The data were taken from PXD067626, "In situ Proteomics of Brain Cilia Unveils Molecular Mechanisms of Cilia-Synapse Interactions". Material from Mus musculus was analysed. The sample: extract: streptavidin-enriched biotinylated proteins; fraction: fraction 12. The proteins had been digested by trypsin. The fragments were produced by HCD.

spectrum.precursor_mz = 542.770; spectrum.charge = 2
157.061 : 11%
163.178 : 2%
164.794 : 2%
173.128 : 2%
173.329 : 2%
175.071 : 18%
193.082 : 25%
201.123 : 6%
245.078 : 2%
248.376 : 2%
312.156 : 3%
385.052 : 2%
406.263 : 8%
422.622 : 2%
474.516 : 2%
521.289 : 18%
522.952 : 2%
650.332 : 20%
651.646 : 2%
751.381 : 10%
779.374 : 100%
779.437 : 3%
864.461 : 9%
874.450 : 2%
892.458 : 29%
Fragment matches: 193.082 is y2 +SS, 406.263 is b1 +(+304.21)-T, 521.289 is b2 +D, 650.332 is b3 +E, 779.374 is b4 +E, 892.458 is b5 +I, 175.071 is y2-H2O, 874.450 is b5-H2O, 751.381 is a4, 864.461 is a5, 173.128 is int(IS-CO), 201.123 is int(IS), 245.078 is int(DE)
Possible peptides:
  (+304.21)-TDEEISS (confidence 90%)
Formula: C38[13C]7H74N8[15N]2O20; Explained intensity: 88%; Cleavages seen: 5 of 6; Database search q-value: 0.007; Protein: Syntaxin-binding protein 1 (Stxbp1, O08599); Protein's organism: Mus musculus